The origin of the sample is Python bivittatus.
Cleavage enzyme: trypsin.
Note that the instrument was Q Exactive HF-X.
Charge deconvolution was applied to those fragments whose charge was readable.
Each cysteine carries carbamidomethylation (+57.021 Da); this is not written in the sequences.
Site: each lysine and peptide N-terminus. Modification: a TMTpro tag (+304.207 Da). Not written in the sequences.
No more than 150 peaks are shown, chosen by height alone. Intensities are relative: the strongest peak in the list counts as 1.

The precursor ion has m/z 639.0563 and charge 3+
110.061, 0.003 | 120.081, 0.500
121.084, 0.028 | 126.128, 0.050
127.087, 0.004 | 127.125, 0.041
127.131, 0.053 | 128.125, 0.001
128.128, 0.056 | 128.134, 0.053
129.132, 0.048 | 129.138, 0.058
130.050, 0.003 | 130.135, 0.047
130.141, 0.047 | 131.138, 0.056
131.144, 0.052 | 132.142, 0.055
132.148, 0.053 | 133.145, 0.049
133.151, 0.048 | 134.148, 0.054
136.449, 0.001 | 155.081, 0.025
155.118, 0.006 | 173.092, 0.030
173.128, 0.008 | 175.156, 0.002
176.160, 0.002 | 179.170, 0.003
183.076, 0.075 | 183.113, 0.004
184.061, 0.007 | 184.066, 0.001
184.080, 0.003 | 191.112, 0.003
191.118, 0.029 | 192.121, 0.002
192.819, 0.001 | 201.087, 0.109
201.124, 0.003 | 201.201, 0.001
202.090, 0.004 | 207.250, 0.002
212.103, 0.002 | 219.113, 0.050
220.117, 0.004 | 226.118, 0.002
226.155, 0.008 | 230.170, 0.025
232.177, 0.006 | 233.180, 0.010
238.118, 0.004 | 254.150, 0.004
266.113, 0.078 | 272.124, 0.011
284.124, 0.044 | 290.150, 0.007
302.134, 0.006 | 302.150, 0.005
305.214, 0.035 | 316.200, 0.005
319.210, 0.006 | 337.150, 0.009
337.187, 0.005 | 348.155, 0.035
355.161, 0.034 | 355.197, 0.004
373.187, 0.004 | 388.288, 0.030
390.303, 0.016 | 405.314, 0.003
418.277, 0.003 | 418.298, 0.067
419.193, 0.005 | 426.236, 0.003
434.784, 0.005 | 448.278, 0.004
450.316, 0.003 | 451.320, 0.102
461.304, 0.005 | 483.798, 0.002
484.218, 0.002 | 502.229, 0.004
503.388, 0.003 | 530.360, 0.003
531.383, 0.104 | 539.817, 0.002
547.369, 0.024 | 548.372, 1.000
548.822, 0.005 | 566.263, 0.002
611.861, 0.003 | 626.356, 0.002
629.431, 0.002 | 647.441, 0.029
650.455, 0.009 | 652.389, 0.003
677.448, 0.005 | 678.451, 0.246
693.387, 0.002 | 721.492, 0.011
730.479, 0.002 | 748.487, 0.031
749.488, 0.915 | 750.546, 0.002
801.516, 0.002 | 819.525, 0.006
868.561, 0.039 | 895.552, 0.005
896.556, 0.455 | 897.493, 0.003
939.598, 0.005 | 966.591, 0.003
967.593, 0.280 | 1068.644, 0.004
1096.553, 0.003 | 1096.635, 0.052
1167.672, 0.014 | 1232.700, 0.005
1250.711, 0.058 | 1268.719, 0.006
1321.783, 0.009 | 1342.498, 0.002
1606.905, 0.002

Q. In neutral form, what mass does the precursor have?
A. 1914.147 Da, which is the difference m/z − 1.00728 multiplied by 3.

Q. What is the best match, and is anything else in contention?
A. LLFAFAEATVPK (near certain)

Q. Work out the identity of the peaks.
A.
120.081,F immonium
121.084,F immonium 13C
126.128,reporter ion
127.125,reporter ion
127.131,reporter ion
128.125,reporter ion
128.128,reporter ion
128.134,reporter ion
129.132,reporter ion
129.138,reporter ion
130.135,reporter ion
130.141,reporter ion
131.138,reporter ion
131.144,reporter ion
132.142,reporter ion
132.148,reporter ion
133.145,reporter ion
133.151,reporter ion
134.148,reporter ion
155.081,AT-H2O internal
173.092,AT internal
173.128,TV-CO internal
183.076,AE-H2O internal
183.113,TV-H2O internal
191.118,FA-CO internal
192.121,FA-CO internal 13C
201.087,AE internal
201.124,TV internal
202.090,AE internal 13C
219.113,FA internal
220.117,FA internal 13C
272.124,AEA internal
284.124,EAT-H2O internal
290.150,AFA internal
302.134,EAT internal
305.214,whole tag
348.155,FAE internal
390.303,a1
418.298,b1
419.193,AFAE internal
451.320,y1
503.388,a2
530.360,y2-H2O
531.383,b2
548.372,y2
629.431,y3-H2O
647.441,y3
650.455,a3
678.451,b3
721.492,a4
730.479,y4-H2O
748.487,y4
749.488,b4
801.516,y5-H2O
819.525,y5
868.561,a5
896.556,b5
939.598,a6
967.593,b6
1068.644,a7
1096.635,b7
1167.672,b8
1250.711,b9-H2O
1268.719,b9

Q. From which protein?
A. Propionyl-CoA carboxylase beta chain, mitochondrial (PCCB, A0A9F2QA25), residues 415 to 426.